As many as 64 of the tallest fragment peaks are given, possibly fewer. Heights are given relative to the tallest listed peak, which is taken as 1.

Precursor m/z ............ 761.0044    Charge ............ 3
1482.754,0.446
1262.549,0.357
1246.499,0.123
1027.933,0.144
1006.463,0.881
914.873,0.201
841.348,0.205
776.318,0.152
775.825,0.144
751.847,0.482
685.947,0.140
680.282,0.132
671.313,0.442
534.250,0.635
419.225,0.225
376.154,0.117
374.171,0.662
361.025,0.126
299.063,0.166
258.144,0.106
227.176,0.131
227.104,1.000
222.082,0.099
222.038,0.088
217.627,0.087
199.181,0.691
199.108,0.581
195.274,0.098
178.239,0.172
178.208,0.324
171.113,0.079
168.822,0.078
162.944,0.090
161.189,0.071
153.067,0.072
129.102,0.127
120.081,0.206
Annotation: Imm-F = 120.081, y1-H2O = 129.102, a2 = 199.181, b2 = 227.176, int PEF = 374.171, y5 = 419.225, y6 = 534.250, y7 = 671.313, y15(2+) = 775.825, y16(2+) = 841.348, y17(2+) = 914.873, y19(2+) = 1027.933, y13 = 1262.549
Putative peptide: IIPEFMC(cam)QGGDFTNHN(deam)GTGGK - 90%
Calculated monoisotopic mass: 2279.9940 Da | Mass error: -1.1 ppm | Share of listed intensity explained: 42% | Cleavages seen: 8 of 20 | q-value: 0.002 | Protein: Peptidyl-prolyl cis-trans isomerase E (LOC113492916, A0A7E5VDX0) | Protein positions: 222-242 | Organism: Trichoplusia ni | Observed mass: 2279.991 Da

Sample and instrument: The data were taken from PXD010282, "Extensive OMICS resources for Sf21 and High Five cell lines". The study's record names Spodoptera frugiperda and Trichoplusia ni. Conditions of this sample: strain: High Five; material: cells; extract: tryptic peptides, high pH reversed-phase prefractionated; method: MaxQuant Andromeda peak list, HCD FTMS. The enzyme used for digestion was trypsin. Processing: isotope clusters collapsed and converted to charge 1; other peaks left as measured.